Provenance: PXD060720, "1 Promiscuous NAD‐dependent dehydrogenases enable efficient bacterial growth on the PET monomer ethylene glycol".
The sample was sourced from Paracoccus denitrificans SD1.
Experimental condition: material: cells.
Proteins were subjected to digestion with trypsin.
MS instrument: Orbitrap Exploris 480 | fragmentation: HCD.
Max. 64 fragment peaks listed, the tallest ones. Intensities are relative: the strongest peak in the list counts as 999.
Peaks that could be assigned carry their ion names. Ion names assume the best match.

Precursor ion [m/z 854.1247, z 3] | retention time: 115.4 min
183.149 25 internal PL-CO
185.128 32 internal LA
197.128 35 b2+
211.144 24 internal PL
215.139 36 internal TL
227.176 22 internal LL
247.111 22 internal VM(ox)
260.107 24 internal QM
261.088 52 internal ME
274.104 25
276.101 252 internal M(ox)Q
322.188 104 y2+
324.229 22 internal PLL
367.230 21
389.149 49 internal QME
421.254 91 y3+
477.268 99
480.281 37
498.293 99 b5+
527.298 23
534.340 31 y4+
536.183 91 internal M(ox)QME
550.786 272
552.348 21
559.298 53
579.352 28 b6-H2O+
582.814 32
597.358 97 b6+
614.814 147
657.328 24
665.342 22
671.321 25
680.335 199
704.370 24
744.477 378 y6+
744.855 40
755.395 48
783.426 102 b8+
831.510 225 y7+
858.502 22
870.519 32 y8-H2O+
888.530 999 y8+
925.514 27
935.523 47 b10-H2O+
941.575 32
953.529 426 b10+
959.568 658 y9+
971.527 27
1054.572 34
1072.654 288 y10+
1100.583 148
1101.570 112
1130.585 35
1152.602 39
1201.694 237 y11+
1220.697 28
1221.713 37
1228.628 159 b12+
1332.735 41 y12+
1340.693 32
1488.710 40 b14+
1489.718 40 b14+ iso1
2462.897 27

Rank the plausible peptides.
VPTLSVGEAVM(ox)QMELAGSPLLVFR
Posterior probability: 95%